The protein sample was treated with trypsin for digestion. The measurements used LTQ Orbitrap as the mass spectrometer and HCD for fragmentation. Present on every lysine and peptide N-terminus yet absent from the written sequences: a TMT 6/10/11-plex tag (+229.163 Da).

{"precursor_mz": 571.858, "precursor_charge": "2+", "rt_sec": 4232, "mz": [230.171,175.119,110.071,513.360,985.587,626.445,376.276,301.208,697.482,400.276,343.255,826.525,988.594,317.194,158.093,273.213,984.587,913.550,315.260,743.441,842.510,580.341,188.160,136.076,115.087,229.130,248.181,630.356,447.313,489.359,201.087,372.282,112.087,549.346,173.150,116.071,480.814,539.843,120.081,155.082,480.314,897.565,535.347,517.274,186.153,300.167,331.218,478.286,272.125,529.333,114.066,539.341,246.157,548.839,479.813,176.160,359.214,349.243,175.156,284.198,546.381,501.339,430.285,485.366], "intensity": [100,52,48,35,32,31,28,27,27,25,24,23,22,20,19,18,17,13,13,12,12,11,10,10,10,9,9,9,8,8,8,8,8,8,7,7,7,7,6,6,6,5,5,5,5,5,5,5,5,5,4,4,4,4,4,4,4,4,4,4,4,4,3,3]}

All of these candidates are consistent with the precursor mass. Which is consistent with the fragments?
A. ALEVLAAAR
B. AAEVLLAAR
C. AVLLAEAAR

(C)
A count of matched b and y ions gives 7 for A, 8 for B and 14 for C.

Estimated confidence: secure
Peak annotations: 112.087 is immonium R-NH3, 158.093 is y1-NH3, 175.119 is y1, 201.087 is internal AE, 229.130 is y2-NH3, 230.171 is tag ion, 246.157 is y2, 272.125 is internal AEA, 273.213 is a1, 300.167 is y3-NH3, 301.208 is b1, 317.194 is y3, 372.282 is a2, 400.276 is b2, 485.366 is a3, 513.360 is b3, 517.274 is y5, 626.445 is b4, 630.356 is y6, 697.482 is b5, 743.441 is y7, 826.525 is b6, 842.510 is y8, 897.565 is b7